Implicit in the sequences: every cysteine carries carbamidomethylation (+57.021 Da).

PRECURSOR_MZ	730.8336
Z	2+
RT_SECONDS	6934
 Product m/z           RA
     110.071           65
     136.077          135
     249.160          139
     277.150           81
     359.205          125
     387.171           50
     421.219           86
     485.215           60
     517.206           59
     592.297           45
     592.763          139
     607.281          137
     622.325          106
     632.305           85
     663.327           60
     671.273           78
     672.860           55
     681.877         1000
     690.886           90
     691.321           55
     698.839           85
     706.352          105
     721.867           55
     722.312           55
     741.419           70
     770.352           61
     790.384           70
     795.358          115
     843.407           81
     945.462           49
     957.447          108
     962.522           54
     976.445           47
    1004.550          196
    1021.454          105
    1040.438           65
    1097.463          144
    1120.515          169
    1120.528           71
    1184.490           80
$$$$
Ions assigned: 485.215 (y3 +YM[+15.9949]R); 671.273 (y5 +AD); 770.352 (y6 +V); 1021.454 (y9 +GGH); 592.763 (y10++ +Y); 277.150 (b2 +YI); 691.321 (b6); 790.384 (b7 +V); 976.445 (b9 +AD); 421.219 (y3-CH4SO); 607.281 (y5-CH4SO); 706.352 (y6-CH4SO); 957.447 (y9-CH4SO); 1120.515 (y10-CH4SO); 843.407 (b8-H2O); 249.160 (a2); 722.312 (parent-NH3++); 110.071 (imm H); 136.077 (imm Y)
Candidates: {"YIYGGHVADYM[+15.9949]R": "strong, 90%"}
Modified residues: oxidation on M11
Monoisotopic mass: 1459.6554 Da
Error: -1.9 ppm
Explained intensity: 40%
Backbone bonds with an ion: 5 of 11
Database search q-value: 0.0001
Residues whose order the peaks leave open: Y1-I2, G4-H6, A8-D9, Y10-R12

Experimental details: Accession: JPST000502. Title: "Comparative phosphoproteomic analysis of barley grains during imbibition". Sample details: organism: Hordeum vulgare; strain: Golden Promise; material: embryo; extract: phosphopeptide enrichment (HAMMOC, titania). The proteins underwent trypsin digestion. Recorded on TripleTOF 5600.